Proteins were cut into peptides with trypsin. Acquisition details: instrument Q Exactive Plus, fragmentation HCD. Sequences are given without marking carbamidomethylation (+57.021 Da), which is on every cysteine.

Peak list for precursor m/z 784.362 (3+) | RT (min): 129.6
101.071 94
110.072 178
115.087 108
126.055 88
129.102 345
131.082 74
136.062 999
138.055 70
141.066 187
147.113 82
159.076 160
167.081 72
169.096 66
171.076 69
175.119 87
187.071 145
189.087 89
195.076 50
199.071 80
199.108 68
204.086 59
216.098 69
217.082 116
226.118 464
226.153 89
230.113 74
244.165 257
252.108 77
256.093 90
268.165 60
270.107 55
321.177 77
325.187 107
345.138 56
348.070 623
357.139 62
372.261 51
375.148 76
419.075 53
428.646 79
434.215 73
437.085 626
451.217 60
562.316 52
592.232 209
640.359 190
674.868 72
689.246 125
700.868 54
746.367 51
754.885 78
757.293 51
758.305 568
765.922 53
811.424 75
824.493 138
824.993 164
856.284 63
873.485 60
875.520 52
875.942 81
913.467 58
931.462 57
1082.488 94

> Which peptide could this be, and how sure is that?
ADTSQEICS(+79.97)PRLPISASHSSK (0.98)

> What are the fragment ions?
m/z 129.102: y1-H2O
m/z 640.359: y12++
m/z 110.072: immonium H
m/z 159.076: a2
m/z 187.071: b2
m/z 101.071: immonium Q
m/z 147.113: y1
m/z 875.942: y16-H3PO4++
m/z 754.885: y14-H3PO4++
m/z 321.177: y3
m/z 375.148: b4
m/z 811.424: y15-H3PO4++
m/z 674.868: y13-H3PO4++
m/z 357.139: b4-H2O
m/z 913.467: y9
m/z 270.107: b3-H2O

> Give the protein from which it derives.
Nuclear pore complex protein Nup98-Nup96 (NUP98, P52948), residues 1020 to 1040.

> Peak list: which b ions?
b2 and b4.